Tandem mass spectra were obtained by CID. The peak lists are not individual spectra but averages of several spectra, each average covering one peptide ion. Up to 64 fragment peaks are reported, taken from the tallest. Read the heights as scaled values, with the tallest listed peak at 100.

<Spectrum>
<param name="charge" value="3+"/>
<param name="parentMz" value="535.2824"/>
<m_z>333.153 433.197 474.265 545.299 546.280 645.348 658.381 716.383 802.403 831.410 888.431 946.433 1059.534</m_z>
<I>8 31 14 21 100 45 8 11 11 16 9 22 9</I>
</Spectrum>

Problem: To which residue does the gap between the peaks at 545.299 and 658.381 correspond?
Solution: Delta = 113.082; match: leucine or isoleucine (L/I) (residue mass 113.084).

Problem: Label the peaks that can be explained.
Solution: 433.197 -> y3 | 546.280 -> y4 | 645.348 -> y5 | 716.383 -> y6 | 831.410 -> y7 | 946.433 -> y8 | 474.265 -> b4 | 545.299 -> b5 | 658.381 -> b6 | 888.431 -> b8 | 802.403 -> p 2+ | 333.153 -> internal-NFA

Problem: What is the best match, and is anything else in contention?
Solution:
#1 VLNFAIDDAVLEER (confidence 0.99)

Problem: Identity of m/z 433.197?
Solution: Ion: y3. m/z: 433.197. Corresponds to the last 3 residues (EER), charge 1+.

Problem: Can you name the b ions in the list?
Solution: b4, b5, b6 and b8.

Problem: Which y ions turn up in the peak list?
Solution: y3, y4, y5, y6, y7 and y8.